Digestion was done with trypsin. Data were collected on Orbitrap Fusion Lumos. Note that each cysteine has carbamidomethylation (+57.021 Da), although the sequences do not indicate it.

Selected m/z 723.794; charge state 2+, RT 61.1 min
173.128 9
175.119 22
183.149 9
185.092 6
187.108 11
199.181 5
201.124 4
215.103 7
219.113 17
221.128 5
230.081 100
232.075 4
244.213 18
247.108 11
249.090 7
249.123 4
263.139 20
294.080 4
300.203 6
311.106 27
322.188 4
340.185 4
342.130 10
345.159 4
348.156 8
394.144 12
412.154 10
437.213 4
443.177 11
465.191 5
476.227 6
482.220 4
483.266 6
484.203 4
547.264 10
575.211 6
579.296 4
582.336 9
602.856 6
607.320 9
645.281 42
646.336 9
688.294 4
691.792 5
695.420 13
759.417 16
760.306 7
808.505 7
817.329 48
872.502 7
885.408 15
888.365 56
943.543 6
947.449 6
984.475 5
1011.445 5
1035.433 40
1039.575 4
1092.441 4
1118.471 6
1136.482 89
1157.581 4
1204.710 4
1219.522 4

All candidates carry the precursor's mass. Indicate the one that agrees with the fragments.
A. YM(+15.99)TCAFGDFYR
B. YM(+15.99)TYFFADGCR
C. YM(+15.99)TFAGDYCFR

(C)
Matched b and y ions: 5 for A, 6 for B and 11 for C.

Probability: 0.99
Fragment assignments: y1 (175.119), int. FA (219.113), int. TF-CO (221.128), b2-CH4SO (247.108), int. M(+15.99)T (249.090), int. TF (249.123), b2 (311.106), y2 (322.188), b3-CH4SO (348.156), b3-H2O (394.144), b3 (412.154), y3-NH3 (465.191), y3 (482.220), y4 (645.281), precursor-CH4SO²⁺ (691.792), y5 (760.306), y6 (817.329), y7 (888.365), y8 (1035.433), y9-H2O (1118.471), y9 (1136.482), y10-CH4SO (1219.522)
Probable co-eluting peptide: DVECAILVAGM(+15.99)PR/2 at m/z 723.86, with b2 (215.103), y4 (476.227), y5 (547.264), b5 (575.211), y6 (646.336), b6 (688.294), y7 (759.417), y8 (872.502), y9 (943.543)